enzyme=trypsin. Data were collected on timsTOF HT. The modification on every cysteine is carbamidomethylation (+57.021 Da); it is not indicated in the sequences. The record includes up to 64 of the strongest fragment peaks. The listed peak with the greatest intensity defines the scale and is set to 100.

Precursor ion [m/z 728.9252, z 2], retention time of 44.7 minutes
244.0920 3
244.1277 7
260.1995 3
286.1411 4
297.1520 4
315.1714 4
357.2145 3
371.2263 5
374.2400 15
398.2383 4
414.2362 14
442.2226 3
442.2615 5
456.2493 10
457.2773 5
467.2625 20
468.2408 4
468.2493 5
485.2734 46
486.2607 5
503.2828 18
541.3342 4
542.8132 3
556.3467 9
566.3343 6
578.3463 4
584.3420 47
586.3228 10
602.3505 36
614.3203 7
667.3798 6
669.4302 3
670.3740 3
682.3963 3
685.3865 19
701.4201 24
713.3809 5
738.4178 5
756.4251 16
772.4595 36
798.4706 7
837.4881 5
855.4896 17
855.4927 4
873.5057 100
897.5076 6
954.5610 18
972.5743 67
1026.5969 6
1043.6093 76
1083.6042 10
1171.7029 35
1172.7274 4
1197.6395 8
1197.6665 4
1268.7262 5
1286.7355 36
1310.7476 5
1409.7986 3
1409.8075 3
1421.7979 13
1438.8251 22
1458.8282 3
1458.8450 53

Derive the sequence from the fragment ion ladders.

The precursor at m/z 728.9252, charge 2+, has a neutral mass of 1455.836 Da.

Stepping through the y ions from the C-terminus, beginning from water plus a proton (19.018):
y2 260.1995: +241.1817 = a gap consistent with K + L/I
y3 374.2400: +114.0405 = N
y4 503.2828: +129.0428 = E
y5 602.3505: +99.0677 = V
y6 701.4201: +99.0696 = V
y7 772.4595: +71.0394 = A
y8 873.5057: +101.0462 = T
y9 972.5743: +99.0686 = V
y10 1043.6093: +71.0350 = A
y11 1171.7029: +128.0936 = K
y12 1286.7355: +115.0326 = D
Whole peptide (MH+) minus the last y ion: 170.11 = a gap consistent with A + V, or G + L/I

b series, read from the N-terminus, beginning at a proton (1.007):
b? 286.1411: +285.1338 = a gap consistent with E + R, or V + W
b? 414.2362: +128.0951 = K
b? 485.2734: +71.0372 = A
b? 584.3420: +99.0686 = V
b? 685.3865: +101.0445 = T
b? 756.4251: +71.0386 = A
b? 855.4927: +99.0676 = V
b? 954.5610: +99.0683 = V
b? 1083.6042: +129.0432 = E
b? 1197.6395: +114.0353 = N
Going from the last b ion to the whole peptide (MH+ minus water): 241.19 = a gap consistent with K + L/I

Combined: [gap 170.11]DKAVTAVVEN[gap 241.1817]. These steps give only the mass of each gap.

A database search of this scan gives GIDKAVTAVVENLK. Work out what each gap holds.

- GI: calculated 170.106, observed 170.11
- LK: calculated 241.179, observed 241.1817
Total: 1455.830 Da calculated, 1455.836 Da from the precursor.

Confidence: 99%
Peak assignments:
y(2): 260.20
y(3): 374.24
y(4): 503.28
y(5): 602.35
y(6): 701.42
y(7): 772.46
y(8): 873.51
y(9): 972.57
y(10): 1043.61
y(11): 1171.70
y(12): 1286.74
b(3): 286.14
b(4): 414.24
b(5): 485.27
b(6): 584.34
b(7): 685.39
b(8): 756.43
b(9): 855.49
b(10): 954.56
b(11): 1083.60
b(12): 1197.64
b(13): 1310.75
y(3)-NH3: 357.21
y(4)-NH3: 486.26
y(10)-NH3: 1026.60
y(12)-H2O: 1268.73
b(5)-H2O: 467.26
b(5)-NH3: 468.25
b(6)-H2O: 566.33
b(7)-H2O: 667.38
b(8)-H2O: 738.42
b(9)-H2O: 837.49
a(5): 457.28
a(6): 556.35
internal EN: 244.09
internal DK: 244.13
internal VTAV: 371.23
internal VENL: 456.25